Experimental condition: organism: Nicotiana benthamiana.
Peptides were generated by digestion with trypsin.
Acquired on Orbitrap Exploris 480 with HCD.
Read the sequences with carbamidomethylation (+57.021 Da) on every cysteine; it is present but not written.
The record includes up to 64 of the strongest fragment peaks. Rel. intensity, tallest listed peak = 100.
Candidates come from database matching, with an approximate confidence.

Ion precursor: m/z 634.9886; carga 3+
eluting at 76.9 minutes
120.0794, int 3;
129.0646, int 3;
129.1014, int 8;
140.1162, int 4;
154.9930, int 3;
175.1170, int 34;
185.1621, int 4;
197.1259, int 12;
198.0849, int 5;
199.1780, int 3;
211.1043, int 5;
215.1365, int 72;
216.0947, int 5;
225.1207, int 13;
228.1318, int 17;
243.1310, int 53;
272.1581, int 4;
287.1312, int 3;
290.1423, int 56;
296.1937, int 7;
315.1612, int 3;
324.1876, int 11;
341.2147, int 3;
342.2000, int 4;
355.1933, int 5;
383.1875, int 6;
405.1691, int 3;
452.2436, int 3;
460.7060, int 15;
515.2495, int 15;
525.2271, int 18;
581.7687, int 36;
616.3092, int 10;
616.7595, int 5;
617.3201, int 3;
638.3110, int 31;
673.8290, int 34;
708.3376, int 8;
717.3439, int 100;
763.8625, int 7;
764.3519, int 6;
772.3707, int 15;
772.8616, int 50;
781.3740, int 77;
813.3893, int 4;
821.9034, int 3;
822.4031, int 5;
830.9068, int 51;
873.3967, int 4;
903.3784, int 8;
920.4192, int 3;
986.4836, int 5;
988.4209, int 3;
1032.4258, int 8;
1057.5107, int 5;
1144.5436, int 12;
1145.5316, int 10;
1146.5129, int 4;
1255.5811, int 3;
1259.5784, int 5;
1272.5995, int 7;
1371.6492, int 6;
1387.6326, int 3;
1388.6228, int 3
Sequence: ELVQSALLESNTGRDDR
Match confidence: 0.70
Alternative assignments: ELVQSALIESNTGRDDR (confidence 0.30)
Fragment ions under the best match: 175.1170 [y1] | 198.0849 [int. QS-H2O] | 215.1365 [a2] | 216.0947 [int. QS] | 225.1207 [b2-H2O] | 228.1318 [int. VQ] | 243.1310 [b2] | 272.1581 [int. SAL] | 287.1312 [int. QSA] | 290.1423 [y2] | 315.1612 [int. VQS] | 324.1876 [b3-H2O] | 341.2147 [int. LVQ] | 342.2000 [b3] | 405.1691 [y3] | 452.2436 [b4-H2O] | 460.7060 [y8++] | 525.2271 [y9++] | 581.7687 [y10++] | 638.3110 [y11++] | 673.8290 [y12++] | 708.3376 [y13-H2O++] | 717.3439 [y13++] | 772.3707 [y14-H2O++] | 772.8616 [y14-NH3++] | 781.3740 [y14++] | 821.9034 [y15-H2O++] | 822.4031 [y15-H2O++ 13C] | 830.9068 [y15++] | 903.3784 [y8-NH3] | 1032.4258 [y9-NH3]